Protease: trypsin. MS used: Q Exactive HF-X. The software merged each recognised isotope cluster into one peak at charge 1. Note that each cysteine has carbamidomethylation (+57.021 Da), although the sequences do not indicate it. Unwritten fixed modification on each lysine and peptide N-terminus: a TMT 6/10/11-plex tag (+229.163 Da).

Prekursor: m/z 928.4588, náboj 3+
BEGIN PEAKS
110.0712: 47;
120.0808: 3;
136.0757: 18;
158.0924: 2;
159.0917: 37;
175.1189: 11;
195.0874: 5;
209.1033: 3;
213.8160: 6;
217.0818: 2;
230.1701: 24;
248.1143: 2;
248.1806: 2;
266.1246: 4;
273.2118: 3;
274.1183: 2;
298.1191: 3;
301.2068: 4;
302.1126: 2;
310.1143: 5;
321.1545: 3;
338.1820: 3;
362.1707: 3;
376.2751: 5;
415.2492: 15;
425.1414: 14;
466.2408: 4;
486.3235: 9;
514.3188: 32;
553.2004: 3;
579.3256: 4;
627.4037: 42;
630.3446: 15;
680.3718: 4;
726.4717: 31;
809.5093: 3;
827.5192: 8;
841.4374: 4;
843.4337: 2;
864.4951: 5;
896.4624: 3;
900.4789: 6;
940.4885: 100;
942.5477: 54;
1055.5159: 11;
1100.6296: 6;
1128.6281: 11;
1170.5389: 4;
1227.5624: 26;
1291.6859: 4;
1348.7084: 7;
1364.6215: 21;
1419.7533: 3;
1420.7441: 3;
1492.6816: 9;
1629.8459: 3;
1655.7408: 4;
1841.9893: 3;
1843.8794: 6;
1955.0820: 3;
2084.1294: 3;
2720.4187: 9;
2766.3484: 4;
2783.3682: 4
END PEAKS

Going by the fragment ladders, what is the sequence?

Precursor m/z = 928.4588, charge = 3+, neutral mass = 2782.355 Da.

y-ion ladder, read starting at the C-terminus, from H2O plus a proton (19.018):
y1 175.1189: +156.1011 = R
y2 338.1820: +163.0631 = Y
y3 466.2408: +128.0588 = Q
y4 579.3256: +113.0848 = L/I
y5 680.3718: +101.0462 = T
y6 843.4337: +163.0619 = Y
y7 940.4885: +97.0548 = P
y8 1055.5159: +115.0274 = D
y9 1170.5389: +115.0230 = D
y10 1227.5624: +57.0235 = G
y11 1364.6215: +137.0591 = H
y ion 1492.6816: +128.0601 = a gap that could be Q, or A + G
y ion 1655.7408: +163.0592 = Y
End of the y ladder to MH+: 1127.62 = a gap of unknown composition

The b series is read from the N-terminus and starts from a proton (1.007):
b1 301.2068: +300.1995 = A with the terminal +229.16
b2 415.2492: +114.0424 = N
b3 514.3188: +99.0696 = V
b4 627.4037: +113.0849 = L/I
b5 726.4717: +99.0680 = V
b6 827.5192: +101.0475 = T
b7 942.5477: +115.0285 = D
b8 1128.6281: +186.0804 = W
b9 1291.6859: +163.0578 = Y
b10 1348.7084: +57.0225 = G
b11 1419.7533: +71.0449 = A
b ion 1843.8794: +424.1261 = a gap of unknown composition

Peptide matched to the spectrum: ANVIVTDWYGAHGDDPYTLQYR, computed mass 2782.355 Da. These steps cannot tell L from I.

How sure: 99%
Peak annotations: {"175.1189": "y1", "338.1820": "y2", "466.2408": "y3", "579.3256": "y4", "680.3718": "y5", "843.4337": "y6", "940.4885": "y7", "1055.5159": "y8", "1170.5389": "y9", "1227.5624": "y10", "1364.6215": "y11", "1492.6816": "y13", "1655.7408": "y14", "301.2068": "b1", "415.2492": "b2", "514.3188": "b3", "627.4037": "b4", "726.4717": "b5", "827.5192": "b6", "942.5477": "b7", "1128.6281": "b8", "1291.6859": "b9", "1348.7084": "b10", "1419.7533": "b11", "1843.8794": "b15", "158.0924": "y1-NH3", "321.1545": "y2-NH3", "809.5093": "b6-H2O", "273.2118": "a1", "486.3235": "a3", "1100.6296": "a8", "2783.3682": "p", "195.0874": "HG internal", "209.1033": "AH internal", "217.0818": "TD internal", "266.1246": "GAH internal", "274.1183": "DW-CO internal", "302.1126": "DW internal", "310.1143": "HGD internal", "362.1707": "PYT internal", "425.1414": "HGDD internal", "110.0712": "H immonium", "136.0757": "Y immonium", "159.0917": "W immonium", "230.1701": "tag ion"}